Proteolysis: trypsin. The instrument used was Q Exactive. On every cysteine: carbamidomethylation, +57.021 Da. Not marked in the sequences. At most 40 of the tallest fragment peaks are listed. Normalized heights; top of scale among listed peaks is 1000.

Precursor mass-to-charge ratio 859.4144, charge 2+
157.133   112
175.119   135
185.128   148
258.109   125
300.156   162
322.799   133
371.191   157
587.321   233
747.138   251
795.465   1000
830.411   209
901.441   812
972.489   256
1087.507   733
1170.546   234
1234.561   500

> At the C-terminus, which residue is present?
R, arginine.

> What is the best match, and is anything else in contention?
* LAGELM(+15.99)DAANEAGNAVR [firm]

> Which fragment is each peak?
175.12 y1, 587.32 y6, 830.41 y8, 901.44 y9, 972.49 y10, 1087.51 y11, 1234.56 y12, 185.13 b2, 371.19 b4, 1170.55 y12-CH4SO, 157.13 a2, 258.11 internal AGE, 300.16 internal GEL

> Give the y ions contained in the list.
y1, y6, y8, y9, y10, y11 and y12.

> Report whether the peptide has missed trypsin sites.
Zero missed sites.

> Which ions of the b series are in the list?
b2 and b4.

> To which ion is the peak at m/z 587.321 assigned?
At m/z 587.321: y6, corresponding to the last 6 residues (AGNAVR), charge 1+.